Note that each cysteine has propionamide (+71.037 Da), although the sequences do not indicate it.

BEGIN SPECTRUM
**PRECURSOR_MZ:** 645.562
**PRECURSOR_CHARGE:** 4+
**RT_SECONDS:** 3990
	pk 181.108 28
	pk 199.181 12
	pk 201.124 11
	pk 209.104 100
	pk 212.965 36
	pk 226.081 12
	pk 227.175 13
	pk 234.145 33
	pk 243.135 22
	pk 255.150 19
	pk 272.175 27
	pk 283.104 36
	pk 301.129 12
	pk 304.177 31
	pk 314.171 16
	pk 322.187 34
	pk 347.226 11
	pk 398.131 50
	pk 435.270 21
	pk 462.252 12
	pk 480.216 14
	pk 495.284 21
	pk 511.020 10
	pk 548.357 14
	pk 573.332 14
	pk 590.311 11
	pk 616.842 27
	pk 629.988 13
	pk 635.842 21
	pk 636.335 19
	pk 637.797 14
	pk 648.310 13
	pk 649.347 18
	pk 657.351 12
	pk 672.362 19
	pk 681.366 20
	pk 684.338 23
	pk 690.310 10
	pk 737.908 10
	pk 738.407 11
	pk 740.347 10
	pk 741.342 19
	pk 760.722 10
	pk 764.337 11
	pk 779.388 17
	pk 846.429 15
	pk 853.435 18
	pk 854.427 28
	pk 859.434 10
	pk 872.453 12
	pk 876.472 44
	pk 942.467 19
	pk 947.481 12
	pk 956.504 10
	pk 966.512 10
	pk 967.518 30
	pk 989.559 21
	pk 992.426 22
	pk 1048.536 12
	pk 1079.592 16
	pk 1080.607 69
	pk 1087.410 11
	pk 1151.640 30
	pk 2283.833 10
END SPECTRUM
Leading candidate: EGNDLYHEM[+15.9949]IESGVINLKDATSK [fairly confident, 90%]
PTMs: oxidation on M9
Explained intensity: 28%
Cleavages seen: 10 of 22
Fragment annotation:
  234.145 y2
  283.104 b3-H2O
  398.131 b4-H2O
  495.284 y9++
  573.332 y11++
  616.842 y12++
  629.988 y17+++
  649.347 y6
  672.362 y13-H2O++
  681.366 y13++
  684.338 y18+++
  737.908 y14++
  738.407 y14++ 13C
  876.472 y8
  989.559 y9
  1087.410 b9-H2O
Likely interfering peptide: HALIIYDDLSK (2+, m/z 644.35): b2 209.104, b3 322.187, y3 347.226, b4 435.270, y4 462.252, b5 548.357, y6 740.347, y8 966.512, y9 1079.592

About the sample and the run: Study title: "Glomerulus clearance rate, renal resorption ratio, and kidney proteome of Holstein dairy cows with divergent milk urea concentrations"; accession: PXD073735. Sample origin: Bos taurus. Sample conditions: strain: German Holstein; material: kidney cortex and medulla; medium: total mixed ration, 15% crude protein. Protein cleavage by trypsin. MS instrument: Q Exactive HF.